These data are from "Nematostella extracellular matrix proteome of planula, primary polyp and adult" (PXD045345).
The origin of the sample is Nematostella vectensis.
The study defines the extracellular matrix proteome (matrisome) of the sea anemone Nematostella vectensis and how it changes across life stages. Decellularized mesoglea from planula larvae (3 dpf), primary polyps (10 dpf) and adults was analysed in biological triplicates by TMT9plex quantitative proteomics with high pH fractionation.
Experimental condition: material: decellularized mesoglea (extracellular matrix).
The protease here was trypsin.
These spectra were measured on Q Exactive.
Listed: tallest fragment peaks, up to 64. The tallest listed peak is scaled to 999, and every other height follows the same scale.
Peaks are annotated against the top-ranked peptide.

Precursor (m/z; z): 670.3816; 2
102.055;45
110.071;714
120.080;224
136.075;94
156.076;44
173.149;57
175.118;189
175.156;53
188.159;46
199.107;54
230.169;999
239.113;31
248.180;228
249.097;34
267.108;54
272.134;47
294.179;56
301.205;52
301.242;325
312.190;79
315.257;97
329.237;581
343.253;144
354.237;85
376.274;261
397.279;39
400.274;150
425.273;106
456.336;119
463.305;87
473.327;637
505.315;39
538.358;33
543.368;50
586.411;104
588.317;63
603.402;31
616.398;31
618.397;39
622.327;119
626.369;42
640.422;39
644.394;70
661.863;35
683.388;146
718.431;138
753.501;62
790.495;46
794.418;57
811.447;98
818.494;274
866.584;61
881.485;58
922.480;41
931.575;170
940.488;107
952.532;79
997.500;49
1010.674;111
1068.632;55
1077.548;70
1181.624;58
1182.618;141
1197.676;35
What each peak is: 175.12 (y1 +R), 622.33 (y5), 997.50 (y8 +LFD), 343.25 (b1 +[TMT6plex]-L), 456.34 (b2 +L), 603.40 (b3 +F), 718.43 (b4 +D), 881.49 (b5 +Y), 952.53 (b6 +A), 272.13 (y2-NH3), 315.26 (a1), 661.86 (prec-NH3(2+)), 120.08 (imm(F)), 136.08 (imm(Y)), 230.17 (cleaved tag)
Matches:
1. [TMT6plex]-LLFDYAVNR | 0.99
Modified residues: a TMT 6/10/11-plex tag on the N-terminus
Elemental formula: C60[13C]4H99N14[15N]O16
Protein match: Interferon-related developmental regulator 2 (NEMVEDRAFT_v1g80075, A7RG11)
Residues: 20-28
Species: Nematostella vectensis